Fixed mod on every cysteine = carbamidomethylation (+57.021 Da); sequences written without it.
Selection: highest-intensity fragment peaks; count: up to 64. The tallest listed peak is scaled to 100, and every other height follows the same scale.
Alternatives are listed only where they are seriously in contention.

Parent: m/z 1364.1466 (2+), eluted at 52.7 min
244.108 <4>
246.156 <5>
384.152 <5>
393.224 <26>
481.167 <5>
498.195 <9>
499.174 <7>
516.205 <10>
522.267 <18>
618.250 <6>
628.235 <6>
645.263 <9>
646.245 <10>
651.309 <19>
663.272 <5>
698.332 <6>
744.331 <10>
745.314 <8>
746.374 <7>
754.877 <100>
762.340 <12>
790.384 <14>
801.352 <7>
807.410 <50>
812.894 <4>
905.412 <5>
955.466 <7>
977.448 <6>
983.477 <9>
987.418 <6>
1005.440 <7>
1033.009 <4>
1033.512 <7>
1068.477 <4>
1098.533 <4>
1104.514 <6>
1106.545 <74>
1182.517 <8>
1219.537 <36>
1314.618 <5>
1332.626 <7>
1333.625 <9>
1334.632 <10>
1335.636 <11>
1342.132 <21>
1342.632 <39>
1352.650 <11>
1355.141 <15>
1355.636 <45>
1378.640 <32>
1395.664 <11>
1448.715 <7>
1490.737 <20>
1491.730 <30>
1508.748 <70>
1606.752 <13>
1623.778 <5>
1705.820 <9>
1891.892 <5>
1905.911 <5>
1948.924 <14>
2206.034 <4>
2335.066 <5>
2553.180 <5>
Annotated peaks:
y2	246.156
y3	393.224
y4	522.267
y5	651.309
y6	807.410
y11	1395.664
y12	1508.748
y12^2	754.877
y13	1623.778
y16^2	983.477
y17^2	1033.009
y18^2	1106.545
b6	516.205
b7	663.272
b8	762.340
b10	1005.440
b11	1104.514
b12	1219.537
b13	1332.626
b20	2206.034
b21	2335.066
b23	2553.180
y6-17	790.384
y7-17	905.412
y8-17	1068.477
y9-17	1182.517
y11-17	1378.640
y12-18	1490.737
y12-17	1491.730
y13-17	1606.752
y14-17	1705.820
y15-17	1891.892
y16-17	1948.924
b5-17	384.152
b6-18	498.195
b6-17	499.174
b7-18	645.263
b7-17	646.245
b8-18	744.331
b8-17	745.314
b9-18	801.352
b13-18	1314.618
a10	977.448
precursor-18^2	1355.141
precursor-17^2	1355.636
internal GW	244.108
y17^2 iso1	1033.512
b13 iso1	1333.625
b13 iso2	1334.632
b13 iso3	1335.636
Best hit: TGAGNDFVGWVDLPVNYDREEFAR (99%)
PTMs: none
Precursor error: +2.3 ppm
Share of listed intensity explained: 86%
Bonds covered: 13 of 23
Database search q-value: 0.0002
Protein: Glucose-6-phosphate isomerase (pgi, A3DBX9)
Neutral mass: 2726.279 Da

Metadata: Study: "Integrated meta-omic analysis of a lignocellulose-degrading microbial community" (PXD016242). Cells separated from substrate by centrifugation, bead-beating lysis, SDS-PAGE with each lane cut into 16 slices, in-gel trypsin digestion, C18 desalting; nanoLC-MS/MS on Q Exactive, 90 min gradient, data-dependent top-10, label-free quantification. Sample conditions: organism: SEM1b microbial consortium (Ruminiclostridium thermocellum, Coprothermobacter proteolyticus, Methanothermobacter thermautotrophicus and others); material: cells from culture; medium: spruce cellulose medium; time: 23 h. Protease for the digest: trypsin. Fragmentation was carried out by HCD, with Q Exactive as the instrument.